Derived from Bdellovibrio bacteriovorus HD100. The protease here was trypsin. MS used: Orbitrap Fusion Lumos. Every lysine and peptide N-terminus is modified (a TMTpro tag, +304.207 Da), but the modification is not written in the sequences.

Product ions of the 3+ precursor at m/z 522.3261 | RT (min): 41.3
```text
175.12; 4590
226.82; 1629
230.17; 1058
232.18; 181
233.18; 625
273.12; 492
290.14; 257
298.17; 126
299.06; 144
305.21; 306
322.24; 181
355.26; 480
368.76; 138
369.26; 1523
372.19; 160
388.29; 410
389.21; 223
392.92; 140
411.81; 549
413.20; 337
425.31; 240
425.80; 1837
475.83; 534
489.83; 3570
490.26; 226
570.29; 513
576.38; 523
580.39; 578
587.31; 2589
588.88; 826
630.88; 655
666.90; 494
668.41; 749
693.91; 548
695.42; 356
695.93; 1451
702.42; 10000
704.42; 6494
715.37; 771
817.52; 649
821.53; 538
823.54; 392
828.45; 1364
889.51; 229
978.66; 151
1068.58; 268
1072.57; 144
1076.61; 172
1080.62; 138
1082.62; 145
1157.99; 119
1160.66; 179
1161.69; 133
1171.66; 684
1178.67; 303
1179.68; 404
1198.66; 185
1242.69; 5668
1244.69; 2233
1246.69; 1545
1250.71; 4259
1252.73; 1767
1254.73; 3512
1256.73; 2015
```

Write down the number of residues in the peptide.
It has 8 residues.

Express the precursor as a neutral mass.
By the relation M = (m/z − 1.00728) × 3, M is 1563.956 Da.

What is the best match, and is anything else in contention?
KIQPTVDR (0.99)

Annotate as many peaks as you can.
175.12 y(1), 290.14 y(2), 389.21 y(3), 490.26 y(4), 587.31 y(5), 715.37 y(6), 828.45 y(7), 369.26 b(1)++, 425.80 b(2)++, 978.66 b(3), 489.83 b(3)++, 588.88 b(5)++, 695.93 b(7)++, 273.12 y(2)-NH3, 372.19 y(3)-NH3, 570.29 y(5)-NH3, 298.17 internal-PTV, 413.20 internal-PTVD, 305.21 tag ion

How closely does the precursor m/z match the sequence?
Theoretical m/z = 522.3271, thus error = -1.9 ppm.

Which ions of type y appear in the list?
y1, y2, y3, y4, y5, y6 and y7.

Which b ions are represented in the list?
b1, b2, b3, b5 and b7.